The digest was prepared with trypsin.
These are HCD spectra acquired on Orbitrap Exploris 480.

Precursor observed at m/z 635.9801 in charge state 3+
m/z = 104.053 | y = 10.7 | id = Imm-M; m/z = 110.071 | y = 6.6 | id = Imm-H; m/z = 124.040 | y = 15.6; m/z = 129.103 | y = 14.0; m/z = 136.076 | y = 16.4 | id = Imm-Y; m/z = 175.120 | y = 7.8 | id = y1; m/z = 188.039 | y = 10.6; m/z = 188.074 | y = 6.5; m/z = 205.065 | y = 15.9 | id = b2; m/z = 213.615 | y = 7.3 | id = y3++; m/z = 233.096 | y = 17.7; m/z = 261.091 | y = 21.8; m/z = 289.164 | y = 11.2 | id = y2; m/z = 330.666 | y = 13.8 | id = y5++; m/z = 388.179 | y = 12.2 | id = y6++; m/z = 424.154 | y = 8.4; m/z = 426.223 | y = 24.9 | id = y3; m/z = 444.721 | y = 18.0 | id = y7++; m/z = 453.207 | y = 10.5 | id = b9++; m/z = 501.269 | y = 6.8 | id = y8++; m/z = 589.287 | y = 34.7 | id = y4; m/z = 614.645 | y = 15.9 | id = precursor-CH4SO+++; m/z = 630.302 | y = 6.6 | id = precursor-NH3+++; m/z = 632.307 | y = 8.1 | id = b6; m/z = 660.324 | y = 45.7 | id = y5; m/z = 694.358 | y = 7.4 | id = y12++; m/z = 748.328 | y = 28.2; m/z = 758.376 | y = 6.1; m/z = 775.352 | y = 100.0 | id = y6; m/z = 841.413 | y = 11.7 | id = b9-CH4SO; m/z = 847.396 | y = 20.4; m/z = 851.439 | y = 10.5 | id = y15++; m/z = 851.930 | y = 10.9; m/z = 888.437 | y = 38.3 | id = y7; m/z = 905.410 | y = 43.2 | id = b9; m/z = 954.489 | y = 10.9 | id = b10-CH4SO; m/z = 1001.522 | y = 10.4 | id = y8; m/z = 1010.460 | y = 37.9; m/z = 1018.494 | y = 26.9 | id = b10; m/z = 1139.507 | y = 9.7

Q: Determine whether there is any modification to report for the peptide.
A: Yes. To report: oxidation on M2.

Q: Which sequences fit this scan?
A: GM(+15.99)ADKLSGELLDAYHNR [confident, 99%]

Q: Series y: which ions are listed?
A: y1, y2, y3, y4, y5, y6, y7, y8, y12 and y15.